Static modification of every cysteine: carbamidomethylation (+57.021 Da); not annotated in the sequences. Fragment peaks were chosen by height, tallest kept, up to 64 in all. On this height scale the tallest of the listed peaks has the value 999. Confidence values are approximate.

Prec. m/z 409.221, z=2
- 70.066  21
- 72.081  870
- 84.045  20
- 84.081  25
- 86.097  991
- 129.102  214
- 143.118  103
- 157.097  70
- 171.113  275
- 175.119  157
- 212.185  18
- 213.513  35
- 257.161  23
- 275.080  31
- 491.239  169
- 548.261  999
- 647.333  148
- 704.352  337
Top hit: LGVGGCVR, secure, 99%
Modified residues: only the fixed ones; Calculated monoisotopic mass: 816.4276 Da; Share of listed intensity explained: 97%; Cleavages seen: 5 of 7; Neutral mass: 816.427 Da; Order taken from the database: G5-V7
Identified fragments:
y5 548.261
immonium L/I 86.097
immonium V 72.081
y7 704.352
b2 171.113
int(GV-CO) 129.102
y4 491.239
y1 175.119
y6 647.333
a2 143.118
int(GV) 157.097
int(GGC) 275.080
y2-NH3 257.161

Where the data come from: The sample was prepared from Microbacterium sp. Sample conditions: strain: Viu2A. Peptides were produced with trypsin as the protease. MS instrument: Q Exactive HF.